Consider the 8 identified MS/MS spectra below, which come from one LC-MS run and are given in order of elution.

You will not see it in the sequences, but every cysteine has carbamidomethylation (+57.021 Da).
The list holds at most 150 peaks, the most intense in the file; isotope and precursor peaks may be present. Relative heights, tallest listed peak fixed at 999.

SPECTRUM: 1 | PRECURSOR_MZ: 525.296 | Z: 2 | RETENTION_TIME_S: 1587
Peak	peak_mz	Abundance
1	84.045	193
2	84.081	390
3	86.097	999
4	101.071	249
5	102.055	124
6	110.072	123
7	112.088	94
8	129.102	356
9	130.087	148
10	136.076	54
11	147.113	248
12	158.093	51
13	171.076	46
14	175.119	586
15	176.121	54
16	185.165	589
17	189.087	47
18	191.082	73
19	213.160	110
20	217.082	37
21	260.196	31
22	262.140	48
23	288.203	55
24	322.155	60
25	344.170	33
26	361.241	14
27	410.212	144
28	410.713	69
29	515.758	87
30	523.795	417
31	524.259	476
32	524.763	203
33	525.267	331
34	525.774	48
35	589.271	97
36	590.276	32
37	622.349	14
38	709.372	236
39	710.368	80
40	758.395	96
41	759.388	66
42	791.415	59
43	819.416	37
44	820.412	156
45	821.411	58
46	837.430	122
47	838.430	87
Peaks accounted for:
147.113	y1
260.196	y2
361.241	y3
709.372	y7
837.430	y8
213.160	b2
129.102	y1-H2O
130.087	y1-NH3
819.416	y8-H2O
820.412	y8-NH3
410.212	y8-H2O^2
185.165	a2
171.076	ST-H2O internal
189.087	ST internal
84.045	Q-NH3 immonium
84.081	K-NH3 immonium
86.097	L/I immonium
101.071	Q immonium
410.713	y8-H2O^2+i
821.411	y8-NH3+i
838.430	y8+i
Peptide: VLQSSSSTLK
Conf.: 0.99
Order taken from the database: V1-L2

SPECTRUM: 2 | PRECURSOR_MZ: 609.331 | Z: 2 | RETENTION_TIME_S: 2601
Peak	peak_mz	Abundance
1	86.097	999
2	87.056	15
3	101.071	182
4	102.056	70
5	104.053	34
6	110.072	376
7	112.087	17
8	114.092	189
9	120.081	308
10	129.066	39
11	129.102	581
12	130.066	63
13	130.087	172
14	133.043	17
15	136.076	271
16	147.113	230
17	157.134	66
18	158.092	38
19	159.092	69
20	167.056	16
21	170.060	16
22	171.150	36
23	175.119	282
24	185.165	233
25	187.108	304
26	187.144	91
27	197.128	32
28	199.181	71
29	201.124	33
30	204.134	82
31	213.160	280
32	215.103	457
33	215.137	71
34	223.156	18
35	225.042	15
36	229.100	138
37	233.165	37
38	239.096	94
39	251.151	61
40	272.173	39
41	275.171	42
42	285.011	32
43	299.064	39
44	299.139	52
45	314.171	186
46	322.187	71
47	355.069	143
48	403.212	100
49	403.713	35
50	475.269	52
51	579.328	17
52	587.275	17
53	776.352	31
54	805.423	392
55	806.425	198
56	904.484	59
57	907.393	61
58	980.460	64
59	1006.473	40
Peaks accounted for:
175.119	y1
322.187	y2
579.328	y4
805.423	y6
403.212	y6^2
904.484	y7
215.103	b2
314.171	b3
158.092	y1-NH3
187.108	a2
102.056	E immonium
112.087	R-NH3 immonium
120.081	F immonium
403.713	y6^2+i
806.425	y6+i
Peptide: DVVVPEKEFR
Conf.: 0.98
Order taken from the database: D1-V2, P5-E6, K7-E8

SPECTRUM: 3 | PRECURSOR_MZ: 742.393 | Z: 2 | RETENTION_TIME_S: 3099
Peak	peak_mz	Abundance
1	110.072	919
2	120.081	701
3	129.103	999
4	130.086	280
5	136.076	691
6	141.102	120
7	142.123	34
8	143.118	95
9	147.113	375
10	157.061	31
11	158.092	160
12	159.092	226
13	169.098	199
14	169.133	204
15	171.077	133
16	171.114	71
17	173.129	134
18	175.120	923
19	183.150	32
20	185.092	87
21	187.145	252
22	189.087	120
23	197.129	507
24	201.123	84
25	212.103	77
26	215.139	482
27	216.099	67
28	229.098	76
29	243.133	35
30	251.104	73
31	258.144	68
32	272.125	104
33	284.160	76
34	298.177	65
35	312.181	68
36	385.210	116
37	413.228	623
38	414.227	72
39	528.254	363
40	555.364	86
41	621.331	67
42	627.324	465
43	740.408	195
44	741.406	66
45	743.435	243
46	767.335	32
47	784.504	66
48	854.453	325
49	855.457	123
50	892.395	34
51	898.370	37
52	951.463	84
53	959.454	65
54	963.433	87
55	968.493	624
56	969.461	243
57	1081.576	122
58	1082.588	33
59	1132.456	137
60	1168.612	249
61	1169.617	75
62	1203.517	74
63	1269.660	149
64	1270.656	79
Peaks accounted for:
175.120	y1
312.181	y2
413.228	y3
528.254	y4
627.324	y5
740.408	y6
854.453	y7
968.493	y8
1081.576	y9
1168.612	y10
1269.660	y11
215.139	b2
158.092	y1-NH3
951.463	y8-NH3
197.129	b2-H2O
298.177	b3-H2O
385.210	b4-H2O
187.145	a2
171.077	TS-H2O internal
173.129	SL-CO internal
189.087	TS internal
201.123	SL internal
110.072	H immonium
414.227	y3+i
741.406	y6+i
855.457	y7+i
1082.588	y9+i
1169.617	y10+i
1270.656	y11+i
Peptide: LTTSLNNLVDTHR
Conf.: 0.99
Order taken from the database: L1-T2

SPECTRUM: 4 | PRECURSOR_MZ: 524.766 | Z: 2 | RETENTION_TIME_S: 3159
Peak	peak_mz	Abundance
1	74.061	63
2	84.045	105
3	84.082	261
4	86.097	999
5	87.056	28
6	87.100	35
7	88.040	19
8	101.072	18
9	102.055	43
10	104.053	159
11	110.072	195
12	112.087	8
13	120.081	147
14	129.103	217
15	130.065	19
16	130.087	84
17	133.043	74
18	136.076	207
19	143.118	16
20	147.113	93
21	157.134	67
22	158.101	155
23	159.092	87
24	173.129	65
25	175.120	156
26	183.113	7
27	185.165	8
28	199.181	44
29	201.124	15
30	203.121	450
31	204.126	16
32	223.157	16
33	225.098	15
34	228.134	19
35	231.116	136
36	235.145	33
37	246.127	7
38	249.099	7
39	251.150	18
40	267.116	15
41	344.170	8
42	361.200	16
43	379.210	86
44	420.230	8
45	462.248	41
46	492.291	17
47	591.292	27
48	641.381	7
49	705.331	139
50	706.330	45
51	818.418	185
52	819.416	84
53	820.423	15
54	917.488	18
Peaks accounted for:
175.120	y1
361.200	y2
462.248	y3
591.292	y4
705.331	y5
818.418	y6
917.488	y7
231.116	b2
344.170	y2-NH3
203.121	a2
228.134	IN internal
74.061	T immonium
84.045	E-H2O immonium
86.097	L/I immonium
87.056	N immonium
102.055	E immonium
104.053	M immonium
112.087	R-NH3 immonium
159.092	W immonium
87.100	L/I immonium+i
204.126	a2+i
706.330	y5+i
819.416	y6+i
820.423	y6+2i
Peptide: MVINETWR
Conf.: 0.99
Order taken from the database: none

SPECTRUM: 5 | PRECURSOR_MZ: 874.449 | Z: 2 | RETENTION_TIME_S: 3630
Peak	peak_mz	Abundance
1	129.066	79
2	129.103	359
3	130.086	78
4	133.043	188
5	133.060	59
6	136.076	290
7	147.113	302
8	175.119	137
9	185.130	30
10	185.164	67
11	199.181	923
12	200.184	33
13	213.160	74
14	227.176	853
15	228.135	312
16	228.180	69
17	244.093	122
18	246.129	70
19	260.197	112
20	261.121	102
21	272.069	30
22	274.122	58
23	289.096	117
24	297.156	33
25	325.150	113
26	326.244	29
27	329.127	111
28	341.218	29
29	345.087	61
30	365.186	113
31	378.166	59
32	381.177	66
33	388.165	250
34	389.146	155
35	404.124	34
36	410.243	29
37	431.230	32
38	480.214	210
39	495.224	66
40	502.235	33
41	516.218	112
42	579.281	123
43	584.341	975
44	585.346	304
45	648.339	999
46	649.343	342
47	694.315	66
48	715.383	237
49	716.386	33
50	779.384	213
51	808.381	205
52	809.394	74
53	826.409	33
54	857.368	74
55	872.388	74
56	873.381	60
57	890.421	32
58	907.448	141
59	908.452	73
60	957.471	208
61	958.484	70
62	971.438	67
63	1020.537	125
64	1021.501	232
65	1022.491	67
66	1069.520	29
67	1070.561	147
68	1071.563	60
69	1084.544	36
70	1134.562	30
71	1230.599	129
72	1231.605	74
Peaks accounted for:
147.113	y1
260.197	y2
648.339	y6
779.384	y7
1134.562	y10
227.176	b2
326.244	b3
129.103	y1-H2O
130.086	y1-NH3
584.341	y6-CH4SO
715.383	y7-CH4SO
502.235	y9-H2O^2
1070.561	y10-CH4SO
1230.599	y11-CH4SO
199.181	a2
341.218	IVQ internal
388.165	VQC internal
133.043	C(cam) immonium
200.184	a2+i
228.180	b2+i
585.346	y6-CH4SO+i
649.343	y6+i
716.386	y7-CH4SO+i
1071.563	y10-CH4SO+i
1231.605	y11-CH4SO+i
Peptide: IIVQCLNQMPSGM(+15.99)IK
Conf.: 0.98
Order taken from the database: Q4-C5, L6-Q8, P10-M13
Likely co-fragmented peptide: GADCCVLVYDVNSM(+15.99)K (2+, m/z 873.88): b2 129.066, b3 244.093, b4 404.124, y4 495.224, y7 872.388

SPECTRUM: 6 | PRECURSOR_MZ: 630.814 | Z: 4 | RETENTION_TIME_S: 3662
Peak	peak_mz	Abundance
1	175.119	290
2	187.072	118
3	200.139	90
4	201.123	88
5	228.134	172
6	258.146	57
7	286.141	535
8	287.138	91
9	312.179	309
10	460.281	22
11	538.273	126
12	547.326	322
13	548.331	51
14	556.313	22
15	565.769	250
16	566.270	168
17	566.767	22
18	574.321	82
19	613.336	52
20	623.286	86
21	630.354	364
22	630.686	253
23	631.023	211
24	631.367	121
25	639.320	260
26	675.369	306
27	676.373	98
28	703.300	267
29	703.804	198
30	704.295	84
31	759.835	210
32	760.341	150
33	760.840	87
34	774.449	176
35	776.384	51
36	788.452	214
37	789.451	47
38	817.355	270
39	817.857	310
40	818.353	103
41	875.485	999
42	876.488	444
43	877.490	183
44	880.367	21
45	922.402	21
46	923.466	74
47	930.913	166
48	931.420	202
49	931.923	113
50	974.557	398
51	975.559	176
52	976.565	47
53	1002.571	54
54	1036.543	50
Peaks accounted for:
175.119	y1
312.179	y2
538.273	y4
639.320	y5
565.769	y9^2
623.286	y10^2
703.300	y11^2
759.835	y12^2
817.355	y13^2
930.913	y16^2
547.326	b5
774.449	b8
1002.571	b10
922.402	y16-NH3^2
201.123	VT internal
228.134	IGG internal
548.331	b5+i
566.270	y9^2+i
566.767	y9^2+2i
703.804	y11^2+i
760.341	y12^2+i
760.840	y12^2+2i
817.857	y13^2+i
818.353	y13^2+2i
931.420	y16^2+i
931.923	y16^2+2i
Peptide: KVTAFIGGLDLCDGRYDTPEHR
Conf.: 0.99
Order taken from the database: K1-F5, G14-D17, P19-E20
Likely co-fragmented peptide: ADVVSITNALEK (2+, m/z 630.35): b2 187.072, b3 286.141, y5 574.321, y6 675.369, y7 788.452, y8 875.485, y9 974.557

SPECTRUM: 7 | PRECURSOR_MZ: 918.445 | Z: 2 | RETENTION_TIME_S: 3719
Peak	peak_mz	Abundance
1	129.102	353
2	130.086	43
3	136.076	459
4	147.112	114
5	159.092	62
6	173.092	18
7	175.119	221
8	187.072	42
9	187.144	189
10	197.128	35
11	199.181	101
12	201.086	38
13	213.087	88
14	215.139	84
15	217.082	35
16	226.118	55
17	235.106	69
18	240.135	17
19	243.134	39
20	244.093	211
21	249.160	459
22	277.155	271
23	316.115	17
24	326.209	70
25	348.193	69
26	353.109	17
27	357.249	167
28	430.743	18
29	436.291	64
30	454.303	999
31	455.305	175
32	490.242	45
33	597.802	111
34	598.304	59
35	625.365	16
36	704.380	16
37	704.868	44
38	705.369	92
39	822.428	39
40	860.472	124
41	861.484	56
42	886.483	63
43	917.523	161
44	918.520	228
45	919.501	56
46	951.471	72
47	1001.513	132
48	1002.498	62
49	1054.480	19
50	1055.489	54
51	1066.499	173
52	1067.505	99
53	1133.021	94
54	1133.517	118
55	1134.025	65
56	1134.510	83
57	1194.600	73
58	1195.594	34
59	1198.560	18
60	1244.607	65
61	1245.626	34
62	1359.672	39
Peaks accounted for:
147.112	y1
357.249	y3
454.303	y4
625.365	y6
886.483	y8
1001.513	y9
1244.607	y12
1359.672	y13
277.155	b2
348.193	b3
129.102	y1-H2O
130.086	y1-NH3
436.291	y4-H2O
249.160	a2
173.092	AE-CO internal
201.086	AE internal
235.106	YA internal
316.115	AED internal
136.076	Y immonium
455.305	y4+i
Peptide: LYAEDGSVDFNGNPPLK
Conf.: 0.99
Source protein: Protein NRT1/ PTR FAMILY 8.3 (NPF8.3, P46032)
Organism: Arabidopsis thaliana
Order taken from the database: L1-Y2, G6-V8, F10-N11, G12-N13, P15-L16

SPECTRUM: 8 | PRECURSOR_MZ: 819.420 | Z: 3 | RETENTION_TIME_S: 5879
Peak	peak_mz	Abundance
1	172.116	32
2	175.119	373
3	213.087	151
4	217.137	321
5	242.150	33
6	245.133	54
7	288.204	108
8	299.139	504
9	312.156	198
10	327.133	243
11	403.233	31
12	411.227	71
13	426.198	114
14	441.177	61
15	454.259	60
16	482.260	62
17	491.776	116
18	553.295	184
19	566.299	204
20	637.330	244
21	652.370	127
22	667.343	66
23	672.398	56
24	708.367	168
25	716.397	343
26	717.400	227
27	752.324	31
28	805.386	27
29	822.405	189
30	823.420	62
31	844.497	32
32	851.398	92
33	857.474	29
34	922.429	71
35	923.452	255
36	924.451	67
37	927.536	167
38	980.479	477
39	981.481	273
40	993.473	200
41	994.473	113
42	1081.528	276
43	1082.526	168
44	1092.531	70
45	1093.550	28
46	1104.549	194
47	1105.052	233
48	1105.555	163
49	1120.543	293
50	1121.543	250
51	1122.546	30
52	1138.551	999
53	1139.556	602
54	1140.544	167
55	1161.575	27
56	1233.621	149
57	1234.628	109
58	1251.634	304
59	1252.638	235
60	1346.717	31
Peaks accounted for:
175.119	y1
403.233	y3
566.299	y4
637.330	y5
708.367	y6
822.405	y7
923.452	y8
980.479	y9
1081.528	y10
1138.551	y11
1251.634	y12
327.133	b2
441.177	b3
752.324	b6
851.398	b7
922.429	b8
993.473	b9
1092.531	b10
805.386	y7-NH3
1120.543	y11-H2O
1233.621	y12-H2O
1346.717	y13-H2O
299.139	a2
213.087	PD internal
242.150	VAA internal
312.156	PDV internal
411.227	PDVV internal
426.198	NPDV internal
482.260	PDVVA internal
553.295	PDVVAA internal
924.451	y8+i
981.481	y9+i
994.473	b9+i
1082.526	y10+i
1121.543	y11-H2O+i
1122.546	y11-H2O+2i
1139.556	y11+i
1234.628	y12-H2O+i
1252.638	y12+i
Peptide: YYNPDVVAAVILGTGTNAAYVER
Conf.: 0.99
Source protein: Hexokinase-1 (HXK1, Q42525)
Organism: Arabidopsis thaliana
Order taken from the database: P4-V6, V21-E22

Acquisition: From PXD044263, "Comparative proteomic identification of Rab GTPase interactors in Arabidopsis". The sample was sourced from Arabidopsis thaliana. The study sought candidate interactors of post-Golgi Rab GTPases in Arabidopsis roots. GFP-tagged RAB-A5c, RAB-A2a and RAB-G3f were pulled down with anti-GFP beads from crosslinked microsomes, with untagged wild-type Col-0 plants as control, about three replicates per line. Interactor lists were ranked by comparing the proteomes. Experimental condition: strain: Col-0; material: roots; treatment: naphthyl acetic acid; dose: 5 µM; time: 3 days after treatment (17 days growth); medium: 0.3x Murashige and Skoog, 1% sucrose, liquid; extract: anti-GFP co-immunoprecipitation of crosslinked microsomes. Proteolytic enzyme: trypsin. Instrument = Q Exactive.